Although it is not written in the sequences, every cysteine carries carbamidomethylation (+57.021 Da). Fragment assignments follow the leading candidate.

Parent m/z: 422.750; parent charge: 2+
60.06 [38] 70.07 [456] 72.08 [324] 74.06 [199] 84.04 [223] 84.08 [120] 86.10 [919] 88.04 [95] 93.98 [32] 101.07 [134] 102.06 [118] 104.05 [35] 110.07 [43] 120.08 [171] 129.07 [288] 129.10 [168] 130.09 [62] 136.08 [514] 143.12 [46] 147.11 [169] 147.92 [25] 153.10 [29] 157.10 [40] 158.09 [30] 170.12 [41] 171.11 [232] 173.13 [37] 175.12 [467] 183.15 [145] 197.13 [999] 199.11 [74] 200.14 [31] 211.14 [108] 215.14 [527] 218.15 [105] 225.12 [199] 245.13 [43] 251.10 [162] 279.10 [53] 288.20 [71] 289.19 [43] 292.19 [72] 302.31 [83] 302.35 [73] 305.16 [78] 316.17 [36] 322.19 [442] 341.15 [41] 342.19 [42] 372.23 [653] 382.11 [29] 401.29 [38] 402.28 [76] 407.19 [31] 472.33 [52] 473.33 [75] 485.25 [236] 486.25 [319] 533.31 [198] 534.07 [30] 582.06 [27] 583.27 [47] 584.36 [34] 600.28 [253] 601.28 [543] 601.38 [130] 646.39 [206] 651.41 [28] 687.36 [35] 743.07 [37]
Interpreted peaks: {"147.11": "y1", "218.15": "y2", "289.19": "y3", "533.31": "y5", "646.39": "y6", "372.23": "y7++", "199.11": "b2", "129.10": "y1-H2O", "130.09": "y1-NH3", "200.14": "y2-H2O", "74.06": "a1", "171.11": "a2", "316.17": "int. MLA", "342.19": "int. PLM", "70.07": "immonium P", "84.08": "immonium K-NH3", "86.10": "immonium L/I", "104.05": "immonium M"}
Interpretation: TPLMLAAK (0.98)
Monoisotopic mass: 843.4888 Da
Intensity explained: 32%
Bond coverage: 6 of 7
Neutral mass: 843.485 Da
Residues the ladder does not order: M4-L5

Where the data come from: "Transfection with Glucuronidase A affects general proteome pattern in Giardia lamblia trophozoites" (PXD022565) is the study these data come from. The analysed material came from Giardia duodenalis assemblage B. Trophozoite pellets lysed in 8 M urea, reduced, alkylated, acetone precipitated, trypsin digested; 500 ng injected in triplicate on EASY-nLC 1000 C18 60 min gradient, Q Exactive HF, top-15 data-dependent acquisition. Sample details: strain: WBC6; material: trophozoites; genotype: wild type (untransfected); medium: modified TYI-S-33. Digestion protease: trypsin. Fragmentation: HCD; instrument: Q Exactive HF.